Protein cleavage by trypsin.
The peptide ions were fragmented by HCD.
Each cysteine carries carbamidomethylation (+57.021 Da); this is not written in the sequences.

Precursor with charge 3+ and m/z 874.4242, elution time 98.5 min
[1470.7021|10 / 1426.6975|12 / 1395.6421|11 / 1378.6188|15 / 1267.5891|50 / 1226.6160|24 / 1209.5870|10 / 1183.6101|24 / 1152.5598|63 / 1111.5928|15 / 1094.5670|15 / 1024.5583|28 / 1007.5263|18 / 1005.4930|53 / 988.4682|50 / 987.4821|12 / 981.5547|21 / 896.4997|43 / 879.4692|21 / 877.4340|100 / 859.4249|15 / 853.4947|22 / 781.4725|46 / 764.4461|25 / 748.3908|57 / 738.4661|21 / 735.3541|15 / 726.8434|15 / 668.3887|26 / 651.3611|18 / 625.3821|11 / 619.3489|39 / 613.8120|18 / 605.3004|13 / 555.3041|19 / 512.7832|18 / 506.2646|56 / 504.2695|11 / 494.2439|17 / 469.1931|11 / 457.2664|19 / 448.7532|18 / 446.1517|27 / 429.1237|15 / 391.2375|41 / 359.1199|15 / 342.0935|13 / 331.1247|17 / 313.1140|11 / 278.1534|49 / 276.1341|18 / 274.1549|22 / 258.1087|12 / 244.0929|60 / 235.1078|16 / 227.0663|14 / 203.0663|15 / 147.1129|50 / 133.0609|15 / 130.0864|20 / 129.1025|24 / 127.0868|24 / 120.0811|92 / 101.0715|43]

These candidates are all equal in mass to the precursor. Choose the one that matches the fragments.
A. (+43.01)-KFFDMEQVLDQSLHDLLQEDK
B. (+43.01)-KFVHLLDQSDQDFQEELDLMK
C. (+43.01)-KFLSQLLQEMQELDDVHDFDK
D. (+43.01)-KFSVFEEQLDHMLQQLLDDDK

B - (+43.01)-KFVHLLDQSDQDFQEELDLMK. Number of matched b and y ions: 1 for A, 22 for B, 1 for C and 2 for D.

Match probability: 0.99
Annotation: Q immonium = 101.0715 | F immonium = 120.0811 | y1-H2O = 129.1025 | y1-NH3 = 130.0864 | y1 = 147.1129 | int SD = 203.0663 | int DQ = 244.0929 | int QE = 258.1087 | int FQ = 276.1341 | y2 = 278.1534 | int DQS-H2O = 313.1140 | int DQS = 331.1247 | int DQD = 359.1199 | y3 = 391.2375 | int DQSD = 446.1517 | b7++ = 448.7532 | y8-H2O++ = 494.2439 | b8-NH3++ = 504.2695 | y4 = 506.2646 | b8++ = 512.7832 | b4 = 555.3041 | b10-NH3++ = 605.3004 | b10++ = 613.8120 | y5 = 619.3489 | b5-NH3 = 651.3611 | b5 = 668.3887 | b12-NH3++ = 726.8434 | b12++ = 735.3541 | y6 = 748.3908 | b6-NH3 = 764.4461 | b6 = 781.4725 | y7-H2O = 859.4249 | y7 = 877.4340 | b7-NH3 = 879.4692 | b7 = 896.4997 | y8-H2O = 987.4821 | y8-NH3 = 988.4682 | y8 = 1005.4930 | b8-NH3 = 1007.5263 | b8 = 1024.5583 | b9-NH3 = 1094.5670 | b9 = 1111.5928 | y9 = 1152.5598 | b10-NH3 = 1209.5870 | b10 = 1226.6160 | y10 = 1267.5891 | y11-NH3 = 1378.6188 | y11 = 1395.6421